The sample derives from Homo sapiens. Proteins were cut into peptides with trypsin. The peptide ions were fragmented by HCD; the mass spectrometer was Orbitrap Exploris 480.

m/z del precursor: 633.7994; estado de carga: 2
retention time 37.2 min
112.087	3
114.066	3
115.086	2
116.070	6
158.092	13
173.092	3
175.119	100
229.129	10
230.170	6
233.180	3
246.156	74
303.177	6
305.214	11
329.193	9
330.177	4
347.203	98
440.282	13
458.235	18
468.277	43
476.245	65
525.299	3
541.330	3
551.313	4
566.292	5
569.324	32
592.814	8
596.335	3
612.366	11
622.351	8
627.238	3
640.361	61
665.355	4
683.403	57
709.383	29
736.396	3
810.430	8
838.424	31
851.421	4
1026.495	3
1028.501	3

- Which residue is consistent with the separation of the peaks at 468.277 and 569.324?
  The observed gap, 101.047, agrees with the residue mass of threonine (T), 101.048.

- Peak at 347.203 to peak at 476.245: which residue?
  The gap comes to 129.042. The residue that fits is glutamate (E), residue mass 129.043.

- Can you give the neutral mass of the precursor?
  Neutral mass = 2 × (m/z − 1.00728) = 1265.584 Da.

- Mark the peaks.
  175.119  y1
246.156  y2
347.203  y3
476.245  y4
627.238  y5
468.277  b1
569.324  b2
640.361  b3
158.092  y1-NH3
229.129  y2-NH3
329.193  y3-H2O
330.177  y3-NH3
458.235  y4-H2O
551.313  b2-H2O
622.351  b3-H2O
440.282  a1
541.330  a2
612.366  a3
173.092  internal TA
112.087  imm. R-NH3
305.214  cleaved tag

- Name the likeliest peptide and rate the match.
  [TMTpro]-YTAC[Trioxidation]ETAR, 90%

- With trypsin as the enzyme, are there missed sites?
  It has none.